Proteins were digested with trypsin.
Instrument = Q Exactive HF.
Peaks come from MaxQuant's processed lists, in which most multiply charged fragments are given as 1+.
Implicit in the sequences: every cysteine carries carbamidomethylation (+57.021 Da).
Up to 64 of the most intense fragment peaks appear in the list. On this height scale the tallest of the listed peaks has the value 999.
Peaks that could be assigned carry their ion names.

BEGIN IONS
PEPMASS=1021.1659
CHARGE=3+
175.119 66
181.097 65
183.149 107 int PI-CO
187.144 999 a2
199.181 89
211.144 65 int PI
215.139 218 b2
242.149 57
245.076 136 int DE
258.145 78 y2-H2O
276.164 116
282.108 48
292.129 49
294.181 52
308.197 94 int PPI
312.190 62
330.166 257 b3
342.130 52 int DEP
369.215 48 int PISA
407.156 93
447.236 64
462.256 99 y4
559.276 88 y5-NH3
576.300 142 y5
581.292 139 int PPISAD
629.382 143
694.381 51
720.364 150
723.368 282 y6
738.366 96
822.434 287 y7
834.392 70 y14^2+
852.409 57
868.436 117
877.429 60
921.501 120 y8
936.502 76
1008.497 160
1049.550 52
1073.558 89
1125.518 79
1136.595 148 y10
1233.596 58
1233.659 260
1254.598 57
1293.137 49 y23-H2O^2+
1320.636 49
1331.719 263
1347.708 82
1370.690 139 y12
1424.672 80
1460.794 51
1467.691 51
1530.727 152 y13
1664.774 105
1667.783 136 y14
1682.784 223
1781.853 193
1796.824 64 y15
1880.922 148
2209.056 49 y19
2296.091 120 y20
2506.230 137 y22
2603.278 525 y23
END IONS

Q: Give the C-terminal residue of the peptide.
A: K (lysine).

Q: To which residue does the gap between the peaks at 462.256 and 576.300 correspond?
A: gap=114.044; residue=asparagine (N); residue mass=114.043

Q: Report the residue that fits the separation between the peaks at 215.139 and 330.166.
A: The difference is 115.027, which corresponds to aspartate (D), residue mass 115.027.

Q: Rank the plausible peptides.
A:
* TIDEPPISADLLEHCSFSQVVFNSVEK, probability 99%

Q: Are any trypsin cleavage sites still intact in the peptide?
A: There are none.

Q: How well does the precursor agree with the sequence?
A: The calculated m/z comes out at 1021.1656, for an error of +0.3 ppm.

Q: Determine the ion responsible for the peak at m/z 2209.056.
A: The annotation at m/z 2209.056 is y19, which stands for the last 19 residues (ADLLEHCSFSQVVFNSVEK), charge 1+.

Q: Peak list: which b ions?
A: b2 and b3.